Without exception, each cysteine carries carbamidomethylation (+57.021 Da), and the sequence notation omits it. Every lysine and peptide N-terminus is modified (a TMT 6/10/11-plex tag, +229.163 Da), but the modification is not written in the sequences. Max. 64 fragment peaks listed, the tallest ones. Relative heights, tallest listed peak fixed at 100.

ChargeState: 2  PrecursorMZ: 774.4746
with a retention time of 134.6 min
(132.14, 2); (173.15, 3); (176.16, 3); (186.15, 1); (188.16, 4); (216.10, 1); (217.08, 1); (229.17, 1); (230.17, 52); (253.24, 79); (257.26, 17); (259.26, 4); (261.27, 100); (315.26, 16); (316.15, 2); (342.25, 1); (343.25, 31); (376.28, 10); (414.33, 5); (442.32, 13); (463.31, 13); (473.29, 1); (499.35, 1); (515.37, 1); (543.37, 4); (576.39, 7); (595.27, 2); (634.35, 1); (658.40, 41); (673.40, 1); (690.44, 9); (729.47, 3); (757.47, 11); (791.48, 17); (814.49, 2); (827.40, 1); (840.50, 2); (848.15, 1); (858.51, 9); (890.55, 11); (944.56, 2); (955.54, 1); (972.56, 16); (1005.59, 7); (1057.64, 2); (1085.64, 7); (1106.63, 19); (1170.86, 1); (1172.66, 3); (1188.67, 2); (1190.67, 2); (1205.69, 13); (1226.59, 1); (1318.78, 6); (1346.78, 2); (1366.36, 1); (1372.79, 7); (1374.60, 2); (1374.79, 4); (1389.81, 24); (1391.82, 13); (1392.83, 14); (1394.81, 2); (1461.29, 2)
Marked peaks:
| m/z | ion |
|---|---|
| 376.28 | y1 +K |
| 463.31 | y2 +S |
| 576.39 | y3 +L |
| 690.44 | y4 +N |
| 791.48 | y5 +T |
| 890.55 | y6 +V |
| 1005.59 | y7 +D |
| 1106.63 | y8 +T |
| 1205.69 | y9 +V |
| 343.25 | b1 +L |
| 442.32 | b2 +V |
| 543.37 | b3 +T |
| 658.40 | b4 +D |
| 757.47 | b5 +V |
| 858.51 | b6 +T |
| 972.56 | b7 +N |
| 1085.64 | b8 +L |
| 673.40 | y4-NH3 |
| 1188.67 | y9-NH3 |
| 840.50 | b6-H2O |
| 315.26 | a1 |
| 414.33 | a2 |
| 515.37 | a3 |
| 729.47 | a5 |
| 944.56 | a7 |
| 216.10 | internal TN |
| 217.08 | internal TD |
| 316.15 | internal VTD |
| 230.17 | intact tag |
Best hit: LVTDVTNLSK [confident]
PTMs: only the fixed ones
Precursor mass error: +0.7 ppm
Backbone bonds with an ion: 9 of 9
Source protein: H-type lectin domain-containing protein (MGAL_10B071515, A0A8B6G3T8)
Residues: 117-126
Precursor neutral mass: 1546.935 Da
Order not shown by the fragments: none

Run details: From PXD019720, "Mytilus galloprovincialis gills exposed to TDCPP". The sample was taken from Mytilus galloprovincialis. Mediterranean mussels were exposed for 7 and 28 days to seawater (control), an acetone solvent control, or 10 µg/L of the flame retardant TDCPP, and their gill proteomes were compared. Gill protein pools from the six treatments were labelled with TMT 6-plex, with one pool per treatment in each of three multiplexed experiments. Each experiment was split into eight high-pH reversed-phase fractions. Sample conditions: run type: fraction series; material: gills; mixed conditions: control, solvent control (acetone) and TDCPP 10 µg/L at 7 and 28 days; extract: high pH reversed-phase peptide fraction; fraction: fraction 6. Protease: trypsin. Instrument for these spectra: LTQ Orbitrap Elite.